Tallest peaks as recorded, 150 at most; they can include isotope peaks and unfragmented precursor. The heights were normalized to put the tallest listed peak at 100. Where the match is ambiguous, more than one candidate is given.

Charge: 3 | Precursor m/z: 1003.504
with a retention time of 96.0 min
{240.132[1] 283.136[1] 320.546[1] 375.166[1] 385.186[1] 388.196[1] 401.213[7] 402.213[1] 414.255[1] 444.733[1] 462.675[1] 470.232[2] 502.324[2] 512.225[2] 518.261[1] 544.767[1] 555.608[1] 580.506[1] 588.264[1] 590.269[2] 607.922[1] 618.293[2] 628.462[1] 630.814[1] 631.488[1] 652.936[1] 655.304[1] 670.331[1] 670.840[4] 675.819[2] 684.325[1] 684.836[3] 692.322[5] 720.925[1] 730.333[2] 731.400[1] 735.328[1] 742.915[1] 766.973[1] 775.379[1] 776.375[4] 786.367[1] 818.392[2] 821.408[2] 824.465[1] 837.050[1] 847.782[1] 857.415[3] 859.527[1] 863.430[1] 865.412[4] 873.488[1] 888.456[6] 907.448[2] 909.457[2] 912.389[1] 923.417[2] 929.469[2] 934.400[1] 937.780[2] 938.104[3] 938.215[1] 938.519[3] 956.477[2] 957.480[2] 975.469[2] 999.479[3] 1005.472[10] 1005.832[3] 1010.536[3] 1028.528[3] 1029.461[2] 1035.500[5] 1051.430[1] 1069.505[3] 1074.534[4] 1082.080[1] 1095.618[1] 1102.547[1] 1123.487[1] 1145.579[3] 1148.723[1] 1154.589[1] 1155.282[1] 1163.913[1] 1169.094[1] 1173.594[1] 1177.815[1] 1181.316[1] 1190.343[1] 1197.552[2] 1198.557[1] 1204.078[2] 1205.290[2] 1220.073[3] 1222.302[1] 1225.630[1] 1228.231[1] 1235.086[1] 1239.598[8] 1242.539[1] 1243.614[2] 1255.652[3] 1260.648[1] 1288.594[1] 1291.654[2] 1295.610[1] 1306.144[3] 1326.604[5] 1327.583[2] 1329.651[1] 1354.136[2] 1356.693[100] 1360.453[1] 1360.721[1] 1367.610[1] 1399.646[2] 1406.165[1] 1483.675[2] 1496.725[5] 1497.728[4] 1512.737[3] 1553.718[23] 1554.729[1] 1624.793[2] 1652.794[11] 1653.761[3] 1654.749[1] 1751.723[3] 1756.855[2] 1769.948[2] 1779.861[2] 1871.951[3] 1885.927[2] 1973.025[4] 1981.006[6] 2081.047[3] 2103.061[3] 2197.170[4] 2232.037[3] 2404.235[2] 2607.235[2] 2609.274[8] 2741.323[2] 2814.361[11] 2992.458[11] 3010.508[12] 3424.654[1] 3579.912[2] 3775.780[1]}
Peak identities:
mz,ion
375.166,internal M[Oxidation]QV
388.196,y_6^2+
401.213,y_3
402.213,y_3 isotope
444.733,y_7^2+
670.331,y_12-NH3^2+
775.379,y_6
821.408,y_15^2+
824.465,y_7-CH4SO
888.456,y_7
907.448,b_9
1035.500,b_10
1074.534,b_11-H2O
1145.579,y_10
1239.598,b_12
1356.693,y_12
1496.725,b_14
1497.728,b_14 isotope
1553.718,b_15
1554.729,b_15 isotope
1624.793,y_15-NH3
1652.794,b_16
2741.323,y_25
Assignment: VAPPNADLEQGFQEGVPNASVIM[Oxidation]QVPER
Assignment confidence: 90%
Chemical formula: C130H206N36O44S; Share of listed intensity explained: 41%; Cleavages seen: 12 of 27; Protein: Mitochondrial fission factor (MFF, Q9GZY8); Precursor neutral mass: 3007.490 Da; Order not fixed by the main ion series: V1-P3, P4-E9, G11-F12, P17-N18, A19-V21, M23-V25, P26-R28

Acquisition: The origin of the sample is Homo sapiens. Sample details: material: esophageal biopsy. Proteins were proteolysed with trypsin. The peptides were measured on timsTOF Pro 2.